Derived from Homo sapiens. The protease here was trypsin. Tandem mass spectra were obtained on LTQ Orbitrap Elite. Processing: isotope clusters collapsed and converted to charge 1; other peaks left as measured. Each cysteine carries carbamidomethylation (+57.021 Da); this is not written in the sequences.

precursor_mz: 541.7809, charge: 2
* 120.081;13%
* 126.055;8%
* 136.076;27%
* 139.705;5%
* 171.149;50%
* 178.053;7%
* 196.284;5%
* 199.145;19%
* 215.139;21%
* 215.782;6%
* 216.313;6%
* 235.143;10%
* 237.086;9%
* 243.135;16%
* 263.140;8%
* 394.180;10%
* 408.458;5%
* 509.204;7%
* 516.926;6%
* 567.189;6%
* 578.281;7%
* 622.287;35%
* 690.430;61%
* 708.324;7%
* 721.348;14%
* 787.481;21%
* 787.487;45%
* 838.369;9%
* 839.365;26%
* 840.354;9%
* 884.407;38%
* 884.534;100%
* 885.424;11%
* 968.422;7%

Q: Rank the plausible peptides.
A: VVYVIDSCK
Assignment confidence: 99%
Other contenders: nothing close

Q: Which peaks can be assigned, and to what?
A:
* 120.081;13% none
* 126.055;8% none
* 136.076;27% imm Y
* 139.705;5% none
* 171.149;50% a2
* 178.053;7% none
* 196.284;5% none
* 199.145;19% b2
* 215.139;21% none
* 215.782;6% none
* 216.313;6% none
* 235.143;10% none
* 237.086;9% none
* 243.135;16% none
* 263.140;8% none
* 394.180;10% y3
* 408.458;5% none
* 509.204;7% y4
* 516.926;6% none
* 567.189;6% none
* 578.281;7% none
* 622.287;35% y5
* 690.430;61% none
* 708.324;7% none
* 721.348;14% y6
* 787.481;21% none
* 787.487;45% none
* 838.369;9% none
* 839.365;26% none
* 840.354;9% none
* 884.407;38% y7
* 884.534;100% none
* 885.424;11% none
* 968.422;7% none